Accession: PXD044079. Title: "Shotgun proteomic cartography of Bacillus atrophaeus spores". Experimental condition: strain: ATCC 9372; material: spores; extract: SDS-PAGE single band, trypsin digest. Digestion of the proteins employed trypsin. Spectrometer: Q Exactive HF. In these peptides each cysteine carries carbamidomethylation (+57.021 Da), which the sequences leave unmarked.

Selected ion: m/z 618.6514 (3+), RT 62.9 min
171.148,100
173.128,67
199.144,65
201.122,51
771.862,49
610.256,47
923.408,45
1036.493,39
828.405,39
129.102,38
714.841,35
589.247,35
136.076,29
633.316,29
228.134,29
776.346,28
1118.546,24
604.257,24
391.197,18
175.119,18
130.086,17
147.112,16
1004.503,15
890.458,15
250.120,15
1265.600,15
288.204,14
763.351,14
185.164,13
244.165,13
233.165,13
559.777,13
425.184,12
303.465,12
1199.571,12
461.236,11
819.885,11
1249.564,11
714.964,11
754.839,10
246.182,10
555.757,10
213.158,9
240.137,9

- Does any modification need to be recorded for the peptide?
  No, nothing to report.

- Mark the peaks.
  129.10 [y1-H2O], 130.09 [y1-NH3], 136.08 [immonium Y], 147.11 [y1], 171.15 [a2], 185.16 [internal VI-CO], 199.14 [b2], 213.16 [internal VI], 228.13 [internal IN], 246.18 [y2], 391.20 [internal INY], 425.18 [internal NYF], 559.78 [y10 2+], 633.32 [y6], 714.84 [y12 2+], 763.35 [y13-NH3 2+], 771.86 [y13 2+], 819.89 [y14-NH3 2+], 828.41 [y14 2+], 890.46 [y8], 1004.50 [y9], 1118.55 [y10], 1265.60 [y11]

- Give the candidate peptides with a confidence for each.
  VVINYFNNEKDANSVK (0.99)
Probable co-eluting peptide: TVIFDEAANEK (2+, m/z 618.81): 201.12 [b2], 461.24 [y4], 776.35 [y7], 923.41 [y8], 1036.49 [y9]